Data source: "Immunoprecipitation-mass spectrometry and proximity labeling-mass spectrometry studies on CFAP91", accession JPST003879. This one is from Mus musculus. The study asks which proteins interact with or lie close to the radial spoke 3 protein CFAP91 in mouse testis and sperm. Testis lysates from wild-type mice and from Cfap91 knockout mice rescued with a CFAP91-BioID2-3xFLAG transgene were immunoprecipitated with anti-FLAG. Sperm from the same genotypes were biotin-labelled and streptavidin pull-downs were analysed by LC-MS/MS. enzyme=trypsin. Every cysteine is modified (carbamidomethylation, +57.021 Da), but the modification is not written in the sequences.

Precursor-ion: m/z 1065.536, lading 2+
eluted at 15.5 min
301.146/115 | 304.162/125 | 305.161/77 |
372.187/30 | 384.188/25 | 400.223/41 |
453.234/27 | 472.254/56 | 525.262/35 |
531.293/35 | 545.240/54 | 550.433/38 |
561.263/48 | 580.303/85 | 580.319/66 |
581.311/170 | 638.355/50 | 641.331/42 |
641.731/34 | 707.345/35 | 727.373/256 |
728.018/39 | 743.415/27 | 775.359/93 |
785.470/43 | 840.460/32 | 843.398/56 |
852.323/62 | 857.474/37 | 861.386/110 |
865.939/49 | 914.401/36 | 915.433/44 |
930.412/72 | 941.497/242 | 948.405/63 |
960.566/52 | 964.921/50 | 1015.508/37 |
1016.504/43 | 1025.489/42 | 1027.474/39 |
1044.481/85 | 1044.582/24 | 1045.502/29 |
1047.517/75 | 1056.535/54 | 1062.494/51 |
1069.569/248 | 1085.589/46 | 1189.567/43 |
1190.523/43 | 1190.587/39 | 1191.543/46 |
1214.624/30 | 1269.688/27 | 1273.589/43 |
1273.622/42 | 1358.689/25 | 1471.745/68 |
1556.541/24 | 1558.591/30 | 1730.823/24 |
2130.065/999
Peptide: TAQVASTDSSIQTLFYIER
Posterior probability: 0.99
Lower-ranked matches: nothing close
Molecular formula: C93H148N24O33
Bond coverage: 10 of 18
Protein's organism: Mus musculus
Precursor neutral mass: 2129.057 Da
Order taken from the database: T1-Q3, A5-T7, D8-S9, S10-I11, Y16-I17, E18-R19
Fragment annotation:
301.146/115 <b3> | 304.162/125 <y2> | 305.161/77 <?> |
372.187/30 <?> | 384.188/25 <?> | 400.223/41 <b4> |
453.234/27 <?> | 472.254/56 <?> | 525.262/35 <?> |
531.293/35 <?> | 545.240/54 <?> | 550.433/38 <?> |
561.263/48 <?> | 580.303/85 <y4> | 580.319/66 <?> |
581.311/170 <?> | 638.355/50 <?> | 641.331/42 <b7-18> |
641.731/34 <?> | 707.345/35 <?> | 727.373/256 <y5> |
728.018/39 <?> | 743.415/27 <?> | 775.359/93 <?> |
785.470/43 <?> | 840.460/32 <y6> | 843.398/56 <b9-18> |
852.323/62 <?> | 857.474/37 <?> | 861.386/110 <b9> |
865.939/49 <y15^2> | 914.401/36 <?> | 915.433/44 <?> |
930.412/72 <b10-18> | 941.497/242 <y7> | 948.405/63 <?> |
960.566/52 <?> | 964.921/50 <?> | 1015.508/37 <?> |
1016.504/43 <?> | 1025.489/42 <?> | 1027.474/39 <?> |
1044.481/85 <b11-17> | 1044.582/24 <?> | 1045.502/29 <?> |
1047.517/75 <?> | 1056.535/54 <prec-18^2> | 1062.494/51 <?> |
1069.569/248 <y8> | 1085.589/46 <?> | 1189.567/43 <b12> |
1190.523/43 <?> | 1190.587/39 <?> | 1191.543/46 <?> |
1214.624/30 <?> | 1269.688/27 <y10> | 1273.589/43 <b13-17> |
1273.622/42 <?> | 1358.689/25 <?> | 1471.745/68 <y12> |
1556.541/24 <?> | 1558.591/30 <?> | 1730.823/24 <?> |
2130.065/999 <prec>